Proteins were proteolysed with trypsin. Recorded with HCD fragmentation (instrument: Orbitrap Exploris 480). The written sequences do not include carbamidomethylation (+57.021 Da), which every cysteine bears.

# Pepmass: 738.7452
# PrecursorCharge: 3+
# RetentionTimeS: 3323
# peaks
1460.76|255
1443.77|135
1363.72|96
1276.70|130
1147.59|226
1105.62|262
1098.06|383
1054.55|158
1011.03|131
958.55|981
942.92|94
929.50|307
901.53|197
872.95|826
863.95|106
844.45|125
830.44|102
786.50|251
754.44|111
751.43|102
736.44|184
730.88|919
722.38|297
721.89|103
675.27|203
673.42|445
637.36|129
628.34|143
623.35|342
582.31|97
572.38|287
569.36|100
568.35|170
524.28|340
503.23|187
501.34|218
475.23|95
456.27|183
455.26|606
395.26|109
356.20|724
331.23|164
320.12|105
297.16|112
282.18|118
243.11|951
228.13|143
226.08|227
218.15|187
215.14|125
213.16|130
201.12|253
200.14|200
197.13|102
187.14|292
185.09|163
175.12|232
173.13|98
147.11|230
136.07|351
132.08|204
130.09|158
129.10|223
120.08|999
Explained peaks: 147.11: y_1; 218.15: y_2; 331.23: y_3; 501.34: y_5; 572.38: y_6; 673.42: y_7; 786.50: y_8; 901.53: y_9; 958.55: y_10; 1105.62: y_11; 1276.70: y_13; 1363.72: y_14; 1460.76: y_15; 730.88: y_15²⁺; 243.11: b_2; 356.20: b_3; 455.26: b_4; 568.35: b_5; 754.44: b_7; 129.10: y_1-H2O; 130.09: y_1-NH3; 200.14: y_2-H2O; 201.12: y_2-NH3; 721.89: y_15-H2O²⁺; 722.38: y_15-NH3²⁺; 226.08: b_2-NH3; 637.36: b_6-H2O; 736.44: b_7-H2O; 185.09: PS internal; 187.14: LT-CO internal; 197.13: VP internal; 213.16: LV internal; 215.14: LT internal; 320.12: FGD internal; 120.08: immonium F
Suggested sequence: NQLVISVPSGNFGDLTAGLLAK 99%
Chemical formula: C99H164N26O31
Intensity explained: 65%
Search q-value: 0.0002
Precursor neutral mass: 2213.214 Da
Stretches of unproven order: N1-Q2, S6-V7, G10-N11, G18-L19